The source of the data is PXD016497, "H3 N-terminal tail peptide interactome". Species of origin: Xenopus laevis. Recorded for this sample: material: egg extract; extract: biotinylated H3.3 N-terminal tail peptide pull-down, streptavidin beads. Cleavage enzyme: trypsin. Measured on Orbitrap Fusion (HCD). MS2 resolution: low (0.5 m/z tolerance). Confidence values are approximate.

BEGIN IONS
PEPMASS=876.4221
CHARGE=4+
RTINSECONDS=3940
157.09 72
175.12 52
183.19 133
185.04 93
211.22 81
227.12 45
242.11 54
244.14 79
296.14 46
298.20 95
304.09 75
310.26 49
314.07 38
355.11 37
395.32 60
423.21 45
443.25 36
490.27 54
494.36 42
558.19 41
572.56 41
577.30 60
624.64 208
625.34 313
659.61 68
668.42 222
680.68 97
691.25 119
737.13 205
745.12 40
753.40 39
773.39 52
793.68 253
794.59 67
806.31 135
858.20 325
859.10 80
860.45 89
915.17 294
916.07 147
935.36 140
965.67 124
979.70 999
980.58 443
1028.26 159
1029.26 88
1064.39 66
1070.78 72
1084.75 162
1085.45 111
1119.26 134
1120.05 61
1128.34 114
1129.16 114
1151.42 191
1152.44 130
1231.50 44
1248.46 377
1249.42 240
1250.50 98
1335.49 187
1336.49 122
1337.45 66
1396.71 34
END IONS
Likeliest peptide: VPLLAHNDLRDDLIENEPISPSEEDNSGEER (very strong, 99%)
PTMs: none
Chemical formula: C146H232N42O58
Mass error: +2.8 ppm
Intensity explained: 67%
Bond coverage: 22 of 30
From protein: Protein arginine N-methyltransferase 5 (LOC495515, Q5U491)
Position in protein: 148-178
Measured neutral mass: 3501.659 Da
Order not shown by the fragments: V1-L3, H6-D8, L9-D12, G28-E29
Peak annotations:
157.09: y1-H2O
175.12: y1
304.09: y2
310.26: b3
395.32: a4
423.21: b4
490.27: y4
494.36: b5
577.30: y5
624.64: y11^2+
668.42: y12^2+
680.68: b12^2+
691.25: y6
737.13: b13^2+
773.39: y14^2+
793.68: b14^2+
806.31: y7
858.20: b15^2+
860.45: b8
915.17: b16^2+
935.36: y8
979.70: b17^2+
1028.26: b18^2+
1064.39: y9
1084.75: b19^2+
1119.26: b20-H2O^2+
1128.34: b20^2+
1151.42: y10
1152.44: y10 13C
1231.50: y11-NH3
1248.46: y11
1249.42: y11 13C
1335.49: y12
1336.49: y12 13C